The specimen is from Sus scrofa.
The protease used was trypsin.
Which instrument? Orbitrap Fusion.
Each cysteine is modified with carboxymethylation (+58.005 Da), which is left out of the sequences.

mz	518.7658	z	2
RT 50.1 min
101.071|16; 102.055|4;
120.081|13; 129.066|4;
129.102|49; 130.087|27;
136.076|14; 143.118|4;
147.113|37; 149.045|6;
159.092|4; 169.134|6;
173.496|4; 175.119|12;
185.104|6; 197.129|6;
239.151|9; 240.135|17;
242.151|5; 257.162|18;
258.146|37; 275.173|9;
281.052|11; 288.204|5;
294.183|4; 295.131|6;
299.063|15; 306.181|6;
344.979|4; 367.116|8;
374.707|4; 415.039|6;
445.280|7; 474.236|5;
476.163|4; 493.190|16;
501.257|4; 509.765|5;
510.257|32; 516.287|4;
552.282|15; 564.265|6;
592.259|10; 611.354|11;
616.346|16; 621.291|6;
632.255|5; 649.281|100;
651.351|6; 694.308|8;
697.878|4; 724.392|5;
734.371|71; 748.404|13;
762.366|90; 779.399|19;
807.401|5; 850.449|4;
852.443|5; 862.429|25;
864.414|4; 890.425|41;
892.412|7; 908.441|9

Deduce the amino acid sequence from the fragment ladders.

Precursor m/z = 518.7658, charge = 2+, neutral mass = 1035.517 Da.

y-ion ladder, read starting at the C-terminus, from H2O plus a proton (19.018):
y1 147.113: +128.095 = K
y2 275.173: +128.060 = Q
y4 445.280: +170.107 = a mass that would fit A + V, or G + L/I
y? 852.443: +407.163 = a gap that this step does not resolve
Interval from the last y ion to the full peptide (MH+): 184.08 = a mass that would fit P + S

b ions, from the N-terminus, starting at a proton (1.007):
b? 185.104: +184.097 = a mass that would fit P + S
b? 493.190: +308.086 = a mass that would fit C(+58.01) + F
b? 592.259: +99.069 = V
b? 649.281: +57.022 = G
b? 762.366: +113.085 = L/I
b? 890.425: +128.059 = Q
The last b ion falls 128.09 short of MH+ minus water, which corresponds to K

That gives [184.097][308.086]VGLQK; these steps do not settle the rest. L = Leu or Ile.

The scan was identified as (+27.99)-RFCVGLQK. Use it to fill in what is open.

Gap 184.097 -> (+27.99)-R (184.096)
Gap 308.086 -> FC(+58.01) (308.083)
The peptide's calculated mass is 1035.517 Da.

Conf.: good, 85%
Fragment annotation:
mz,ion
649.281,b5
762.366,b6
734.371,a6
129.102,y1-H2O
890.425,b7
147.113,y1
258.146,y2-NH3
510.257,precursor-NH3++
130.087,y1-NH3
862.429,a7
257.162,y2-H2O
101.071,Imm-Q
493.190,b3
120.081,Imm-F
592.259,b4
275.173,y2
445.280,y4
564.265,a4
185.104,b1
852.443,y7
509.765,precursor-H2O++
242.151,internal LQ
632.255,b5-NH3
476.163,b3-NH3